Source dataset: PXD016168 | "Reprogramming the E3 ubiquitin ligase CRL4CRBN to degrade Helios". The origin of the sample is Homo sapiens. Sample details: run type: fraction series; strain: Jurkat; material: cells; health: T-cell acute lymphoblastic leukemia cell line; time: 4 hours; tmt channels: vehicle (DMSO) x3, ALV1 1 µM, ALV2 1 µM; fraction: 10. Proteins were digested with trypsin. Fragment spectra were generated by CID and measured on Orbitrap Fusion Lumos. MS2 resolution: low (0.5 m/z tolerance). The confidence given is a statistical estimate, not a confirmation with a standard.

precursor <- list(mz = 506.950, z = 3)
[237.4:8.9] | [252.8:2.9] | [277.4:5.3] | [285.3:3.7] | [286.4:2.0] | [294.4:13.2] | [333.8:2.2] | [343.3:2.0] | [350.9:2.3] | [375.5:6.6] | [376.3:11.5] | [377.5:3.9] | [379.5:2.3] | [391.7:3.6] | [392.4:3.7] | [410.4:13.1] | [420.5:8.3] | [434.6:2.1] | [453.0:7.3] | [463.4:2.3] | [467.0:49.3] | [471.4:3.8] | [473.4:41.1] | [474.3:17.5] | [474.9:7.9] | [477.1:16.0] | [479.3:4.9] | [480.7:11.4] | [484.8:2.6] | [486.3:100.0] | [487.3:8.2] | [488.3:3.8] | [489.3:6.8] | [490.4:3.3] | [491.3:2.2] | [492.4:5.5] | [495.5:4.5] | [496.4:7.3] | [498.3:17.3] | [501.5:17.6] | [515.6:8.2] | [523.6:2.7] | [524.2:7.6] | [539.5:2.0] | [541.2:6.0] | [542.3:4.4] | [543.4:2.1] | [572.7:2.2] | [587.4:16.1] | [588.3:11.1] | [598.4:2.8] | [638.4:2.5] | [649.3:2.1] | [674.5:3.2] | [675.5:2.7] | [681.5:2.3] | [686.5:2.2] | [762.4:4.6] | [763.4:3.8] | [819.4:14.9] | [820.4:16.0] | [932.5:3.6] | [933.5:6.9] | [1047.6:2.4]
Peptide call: (+229.16)-GDSC(+57.02)LGINPK(+229.16) - 0.99
Monoisotopic mass: 1517.8278 Da | Matched intensity: 37% | Source protein: Nuclear exosome regulator NRDE2 (NRDE2, Q9H7Z3) | Protein positions: 191-200 | Protein's organism: Homo sapiens | Precursor neutral mass: 1517.828 Da
Ion assignments:
m/z 467.0: b7++
m/z 473.4: y2
m/z 474.3: y2 isotope
m/z 587.4: y3
m/z 819.4: b6
m/z 294.4: y3++
m/z 410.4: b6++
m/z 376.3: y1
m/z 237.4: y2++
m/z 489.3: b3
m/z 762.4: b5
m/z 377.5: y1 isotope
m/z 471.4: b3-H2O
m/z 932.5: b7
m/z 649.3: b4